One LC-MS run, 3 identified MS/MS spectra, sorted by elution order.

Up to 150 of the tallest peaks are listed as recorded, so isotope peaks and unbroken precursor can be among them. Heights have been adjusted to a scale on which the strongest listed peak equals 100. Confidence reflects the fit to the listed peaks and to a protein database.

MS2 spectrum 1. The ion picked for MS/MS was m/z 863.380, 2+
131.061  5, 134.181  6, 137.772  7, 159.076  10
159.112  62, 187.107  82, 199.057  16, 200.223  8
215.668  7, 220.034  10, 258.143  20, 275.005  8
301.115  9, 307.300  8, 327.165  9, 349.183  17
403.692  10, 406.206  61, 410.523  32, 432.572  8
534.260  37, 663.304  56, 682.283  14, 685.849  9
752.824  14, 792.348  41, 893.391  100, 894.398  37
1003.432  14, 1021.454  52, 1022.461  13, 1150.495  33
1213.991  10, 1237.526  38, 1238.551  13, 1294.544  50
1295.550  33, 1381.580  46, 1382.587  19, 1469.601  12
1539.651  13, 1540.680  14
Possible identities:
1. SVASSGSEQTEEQGSSR [almost certain, 99%]
From protein: Protein Smaug homolog 2 (SAMD4B, Q5PRF9)
Taxon: Homo sapiens
Marked peaks:
893.391  y8
187.107  b2
159.112  a2
406.206  y4
663.304  y6
1021.454  y9
1294.544  y12
1381.580  y13
792.348  y7
1237.526  y11
894.398  y8 iso1
534.260  y5
1295.550  y12 iso1
1150.495  y10
258.143  b3
1382.587  y13 iso1
349.183  y3
1003.432  y9-H2O
682.283  y13-H2O++
1022.461  y9 iso1
1539.651  y15
159.076  AS internal
327.165  b4-H2O

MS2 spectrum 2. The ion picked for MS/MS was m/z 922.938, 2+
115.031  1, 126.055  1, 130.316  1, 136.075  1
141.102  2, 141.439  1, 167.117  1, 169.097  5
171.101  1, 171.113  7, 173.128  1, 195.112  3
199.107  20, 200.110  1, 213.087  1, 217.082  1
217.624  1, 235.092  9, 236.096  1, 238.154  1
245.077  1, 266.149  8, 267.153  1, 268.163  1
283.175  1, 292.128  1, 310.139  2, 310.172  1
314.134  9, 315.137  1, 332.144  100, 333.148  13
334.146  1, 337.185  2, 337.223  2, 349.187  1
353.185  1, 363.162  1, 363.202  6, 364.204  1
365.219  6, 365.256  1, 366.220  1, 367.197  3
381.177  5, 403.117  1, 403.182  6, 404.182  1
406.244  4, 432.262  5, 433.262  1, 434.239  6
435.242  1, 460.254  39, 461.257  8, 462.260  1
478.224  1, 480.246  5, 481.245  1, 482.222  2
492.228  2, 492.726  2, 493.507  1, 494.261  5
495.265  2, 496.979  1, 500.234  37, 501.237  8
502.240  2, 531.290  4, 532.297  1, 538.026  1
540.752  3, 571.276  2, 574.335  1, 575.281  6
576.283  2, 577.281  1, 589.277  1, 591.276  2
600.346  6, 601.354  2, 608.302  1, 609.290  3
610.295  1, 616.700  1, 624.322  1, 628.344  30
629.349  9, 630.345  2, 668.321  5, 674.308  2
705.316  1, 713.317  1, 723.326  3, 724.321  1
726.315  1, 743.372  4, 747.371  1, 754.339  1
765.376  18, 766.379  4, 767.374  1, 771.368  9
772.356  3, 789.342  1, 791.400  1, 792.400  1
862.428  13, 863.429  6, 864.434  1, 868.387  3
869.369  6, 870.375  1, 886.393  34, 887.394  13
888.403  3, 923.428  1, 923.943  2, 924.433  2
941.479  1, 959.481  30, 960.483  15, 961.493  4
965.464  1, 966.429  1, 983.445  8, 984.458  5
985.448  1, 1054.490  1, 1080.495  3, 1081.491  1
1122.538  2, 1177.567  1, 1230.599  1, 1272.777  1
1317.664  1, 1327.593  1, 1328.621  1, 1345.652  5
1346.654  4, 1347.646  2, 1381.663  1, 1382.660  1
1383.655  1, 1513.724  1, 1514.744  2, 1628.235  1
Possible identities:
1. DPPAVENYPPPPAPAPTD [almost certain, 99%]
From protein: Protein Smaug homolog 2 (SAMD4B, Q5PRF9)
Taxon: Homo sapiens
Marked peaks:
332.144  y3
460.254  PPPPA internal
500.234  y5
886.393  b8
959.481  y10
199.107  PT internal
765.376  y8
960.483  y10 iso1
862.428  y9
333.148  y3 iso1
887.394  b8 iso1
235.092  y2
314.134  y3-H2O
501.237  y5 iso1
461.257  PPPPA internal iso1
266.149  PPA internal
983.445  b9
171.113  AV internal
434.239  PPAPA internal
363.202  PPPA internal
403.182  y4
863.429  y9 iso1
869.369  b8-NH3
365.219  PPAV internal
169.097  PA internal
494.261  PPAVE internal
668.321  y7
1345.652  b13
381.177  b4
480.246  b5
766.379  y8 iso1
531.290  PPPAPA internal
961.493  y10 iso2
1346.654  b13 iso1
1080.495  b10
868.387  b8-H2O
367.197  PAPT internal
723.326  b7
888.403  b8 iso2
609.290  b6
195.112  PP internal
591.276  b6-H2O
482.222  y5-H2O
337.185  PAPA internal
310.139  b3
1347.646  b13 iso2
571.276  y6
495.265  PPAVE internal iso1
502.240  y5 iso2
141.102  PA-CO internal
1122.538  y11
1513.724  b15
608.302  PPAVEN internal
213.087  b2
532.297  PPPAPA internal iso1
292.128  b3-H2O
364.204  PPPA internal iso1
404.182  y4 iso1
1328.621  b13-NH3
200.110  PT internal iso1
462.260  PPPPA internal iso2
1081.491  b10 iso1
705.316  b7-H2O
217.082  y2-H2O
610.295  b6 iso1
864.434  y9 iso2
435.242  PPAPA internal iso1
747.371  y8-H2O
481.245  b5 iso1
941.479  y10-H2O
267.153  PPA internal iso1
870.375  b8-NH3 iso1
366.220  PPAV internal iso1
363.162  b4-H2O
268.163  PAV internal
236.096  y2 iso1
315.137  y3-H2O iso1
167.117  PP-CO internal
136.075  immonium Y

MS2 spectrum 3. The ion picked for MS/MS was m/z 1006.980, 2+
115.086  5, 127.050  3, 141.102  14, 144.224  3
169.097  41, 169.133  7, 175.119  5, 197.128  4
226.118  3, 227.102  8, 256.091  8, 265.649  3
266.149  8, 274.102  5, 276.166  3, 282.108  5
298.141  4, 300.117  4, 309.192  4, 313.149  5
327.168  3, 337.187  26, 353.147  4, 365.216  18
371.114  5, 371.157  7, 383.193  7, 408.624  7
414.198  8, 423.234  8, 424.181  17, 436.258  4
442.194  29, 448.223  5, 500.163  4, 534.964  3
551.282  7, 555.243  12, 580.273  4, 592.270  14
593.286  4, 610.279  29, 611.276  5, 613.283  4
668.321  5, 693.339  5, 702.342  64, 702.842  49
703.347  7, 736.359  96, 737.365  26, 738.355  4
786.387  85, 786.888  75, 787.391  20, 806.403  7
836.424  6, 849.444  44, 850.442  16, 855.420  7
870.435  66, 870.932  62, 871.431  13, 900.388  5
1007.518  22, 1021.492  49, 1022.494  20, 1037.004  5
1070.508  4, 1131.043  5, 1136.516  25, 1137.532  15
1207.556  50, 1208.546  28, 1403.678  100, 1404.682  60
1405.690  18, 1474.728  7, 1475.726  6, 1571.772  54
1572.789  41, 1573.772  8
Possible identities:
1. GSEPAPAPVADGDIPSQ[+0.9840]FTR [almost certain, 99%]
From protein: Protein Smaug homolog 2 (SAMD4B, Q5PRF9)
Taxon: Homo sapiens
Marked peaks:
1403.678  y13
736.359  y6
786.387  y15++
786.888  y15++ iso1
870.435  y17++
702.342  y13++
870.932  y17++ iso1
1404.682  y13 iso1
1571.772  y15
1207.556  y11
1021.492  y9
702.842  y13++ iso1
849.444  y7
169.097  PA internal
442.194  b5
610.279  b7
337.187  PAPA internal
737.365  y6 iso1
1136.516  y10
1022.494  y9 iso1
787.391  y15++ iso2
1405.690  y13 iso2
365.216  PAPV internal
424.181  b5-H2O
850.442  y7 iso1
141.102  PA-CO internal
592.270  b7-H2O
871.431  y17++ iso2
555.243  PVADGD internal
256.091  b3-H2O
423.234  y3
266.149  PAP internal
414.198  a5
227.102  EP internal
703.347  y13++ iso2
1474.728  y14
371.157  b4
383.193  PVAD internal
169.133  PV-CO internal
806.403  b9
551.282  PAPVAD internal
1475.726  y14 iso1
274.102  b3
175.119  y1
693.339  y13-H2O++
197.128  PV internal
353.147  b4-H2O
436.258  PAPVA internal
298.141  EPA internal
276.166  y2
127.050  b2-H2O

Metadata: Species of origin: Homo sapiens. Peptide fragmentation: HCD.